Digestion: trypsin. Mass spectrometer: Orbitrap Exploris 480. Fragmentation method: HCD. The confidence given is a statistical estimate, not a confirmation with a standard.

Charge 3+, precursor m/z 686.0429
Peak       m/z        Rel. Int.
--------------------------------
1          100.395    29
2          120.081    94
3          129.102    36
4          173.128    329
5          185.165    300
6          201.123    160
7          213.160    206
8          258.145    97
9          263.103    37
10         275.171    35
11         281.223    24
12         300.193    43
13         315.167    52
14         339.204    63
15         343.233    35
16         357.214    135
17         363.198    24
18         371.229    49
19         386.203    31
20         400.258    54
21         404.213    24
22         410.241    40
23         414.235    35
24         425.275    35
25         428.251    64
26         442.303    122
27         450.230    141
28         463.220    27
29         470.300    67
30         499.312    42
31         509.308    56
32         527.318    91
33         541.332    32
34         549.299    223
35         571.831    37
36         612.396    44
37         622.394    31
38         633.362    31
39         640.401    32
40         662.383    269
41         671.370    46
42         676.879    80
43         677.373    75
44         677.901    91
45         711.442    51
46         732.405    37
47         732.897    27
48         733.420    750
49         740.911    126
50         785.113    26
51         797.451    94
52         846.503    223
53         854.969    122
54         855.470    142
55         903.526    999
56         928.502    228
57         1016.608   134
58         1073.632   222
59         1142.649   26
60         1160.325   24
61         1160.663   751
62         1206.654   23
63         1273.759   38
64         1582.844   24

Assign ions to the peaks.
y2 +QK 275.17, y3 +E 404.21, y6 +PAV 671.37, y11 2+ 633.36, y12 2+ +S 676.88, y13 2+ +Q 740.91, y14 2+ +I 797.45, y15 2+ +D 854.97, y16 2+ +F 928.50, b2 +SL 201.12, b4 +FD 463.22, y1-H2O 129.10, y2-NH3 258.15, y3-H2O 386.20, b13-H2O 2+ 732.90, a2 173.13, imm(F) 120.08, y15 2+ isotope 855.47

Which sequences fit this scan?
SLFDIQSPVRIEPAVEQK
Confidence in the match: secure
Likely also present: VLSGLGIAIVSTSR, 2+, precursor 686.91. Ions: b2 213.16, b3 300.19, b4 357.21, y3 363.20, y4 450.23, b5 470.30, b6 527.32, y5 549.30, b7 640.40, y6 662.38, b8 711.44, y7 733.42, y8 846.50, y9 903.53, y10 1016.61, y11 1073.63, y12 1160.66